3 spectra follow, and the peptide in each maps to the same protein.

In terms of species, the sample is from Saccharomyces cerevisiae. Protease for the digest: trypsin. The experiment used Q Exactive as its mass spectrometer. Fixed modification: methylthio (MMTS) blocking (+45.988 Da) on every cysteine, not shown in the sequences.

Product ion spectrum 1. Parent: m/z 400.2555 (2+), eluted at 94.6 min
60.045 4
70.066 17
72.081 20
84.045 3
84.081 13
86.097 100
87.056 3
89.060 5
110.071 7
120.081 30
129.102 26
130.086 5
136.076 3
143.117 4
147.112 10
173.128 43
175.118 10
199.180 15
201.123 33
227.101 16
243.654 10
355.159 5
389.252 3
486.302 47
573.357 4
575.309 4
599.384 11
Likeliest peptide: SLLPTIR
Match probability: 85%
Annotated peaks:
m/z 60.045: a1
m/z 70.066: Imm-P
m/z 86.097: Imm-L/I
m/z 173.128: a2
m/z 175.118: y1
m/z 201.123: b2
m/z 243.654: y4^2
m/z 389.252: y3
m/z 486.302: y4
m/z 599.384: y5

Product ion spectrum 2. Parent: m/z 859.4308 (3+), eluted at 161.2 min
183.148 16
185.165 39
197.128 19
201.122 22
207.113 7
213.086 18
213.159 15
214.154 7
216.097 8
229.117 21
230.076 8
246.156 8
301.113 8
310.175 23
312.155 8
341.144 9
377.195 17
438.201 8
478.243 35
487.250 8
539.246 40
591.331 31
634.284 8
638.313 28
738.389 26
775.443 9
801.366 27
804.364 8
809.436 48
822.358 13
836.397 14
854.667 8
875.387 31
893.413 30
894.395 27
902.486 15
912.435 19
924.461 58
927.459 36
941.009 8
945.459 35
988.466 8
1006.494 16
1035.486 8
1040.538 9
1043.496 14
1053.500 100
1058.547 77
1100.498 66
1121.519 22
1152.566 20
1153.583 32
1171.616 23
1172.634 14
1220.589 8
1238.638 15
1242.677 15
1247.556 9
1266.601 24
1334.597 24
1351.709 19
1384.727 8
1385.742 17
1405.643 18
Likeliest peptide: KPNELFESLIASFGNQYVNDYK
Match probability: 99%
Annotated peaks:
m/z 310.175: y2
m/z 341.144: int PNE
m/z 539.246: y4
m/z 638.313: y5
m/z 801.366: y6
m/z 924.461: y16^2
m/z 927.459: b8-H2O
m/z 945.459: b8
m/z 1040.538: b9-H2O
m/z 1043.496: y8
m/z 1058.547: b9
m/z 1100.498: y9
m/z 1171.616: b10
m/z 1242.677: b11
m/z 1247.556: y10
m/z 1334.597: y11
m/z 1405.643: y12

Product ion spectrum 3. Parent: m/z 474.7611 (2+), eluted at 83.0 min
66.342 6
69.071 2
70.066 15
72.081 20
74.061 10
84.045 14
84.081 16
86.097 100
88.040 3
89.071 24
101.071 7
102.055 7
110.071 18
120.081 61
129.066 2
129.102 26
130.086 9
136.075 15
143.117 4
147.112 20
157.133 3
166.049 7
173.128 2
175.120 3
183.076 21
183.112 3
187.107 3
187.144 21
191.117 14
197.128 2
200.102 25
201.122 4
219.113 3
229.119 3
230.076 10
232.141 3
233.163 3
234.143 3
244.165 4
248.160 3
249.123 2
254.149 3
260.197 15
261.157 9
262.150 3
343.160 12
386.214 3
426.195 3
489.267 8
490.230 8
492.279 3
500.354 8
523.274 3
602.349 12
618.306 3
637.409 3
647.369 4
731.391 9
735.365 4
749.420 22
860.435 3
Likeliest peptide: AQFLNDLK
Match probability: 99%
Annotated peaks:
m/z 84.045: Imm-Q-NH3
m/z 84.081: Imm-K-NH3
m/z 86.097: Imm-L/I
m/z 88.040: Imm-D
m/z 101.071: Imm-Q
m/z 120.081: Imm-F
m/z 129.102: y1-H2O
m/z 130.086: y1-NH3
m/z 147.112: y1
m/z 183.076: b2-NH3
m/z 200.102: b2
m/z 201.122: int DL-CO
m/z 229.119: int DL
m/z 230.076: int ND
m/z 260.197: y2
m/z 343.160: int LND
m/z 489.267: y4
m/z 490.230: int FLND
m/z 602.349: y5
m/z 749.420: y6

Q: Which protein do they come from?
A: E3 ubiquitin-protein ligase UBR1 (UBR1, P19812).